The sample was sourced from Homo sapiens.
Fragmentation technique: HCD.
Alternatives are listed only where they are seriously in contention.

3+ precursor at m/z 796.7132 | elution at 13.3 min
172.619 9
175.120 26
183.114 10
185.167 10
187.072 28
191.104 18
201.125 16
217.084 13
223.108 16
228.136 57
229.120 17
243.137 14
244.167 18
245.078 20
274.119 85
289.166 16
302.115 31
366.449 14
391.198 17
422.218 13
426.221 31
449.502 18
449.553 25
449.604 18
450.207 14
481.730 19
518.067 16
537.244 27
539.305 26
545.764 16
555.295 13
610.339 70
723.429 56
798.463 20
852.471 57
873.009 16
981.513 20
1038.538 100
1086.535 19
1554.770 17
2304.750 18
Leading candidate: DWESFKEEEGIGEELAIHNR
Estimated confidence: 0.99
PTMs: none
Chemical formula: C104H154N28O37
Monoisotopic mass: 2387.1030 Da
Intensity explained: 59%
Organism: Homo sapiens
Precursor neutral mass: 2387.118 Da
Order taken from the database: D1-W2, E3-I11
Annotation: 175.120 = y1, 289.166 = y2, 426.221 = y3, 539.305 = y4, 610.339 = y5, 723.429 = y6, 852.471 = y7, 981.513 = y8, 1038.538 = y9, 302.115 = b2, 274.119 = a2, 187.072 = internal EG, 217.084 = internal ES, 228.136 = internal GIG, 243.137 = internal EL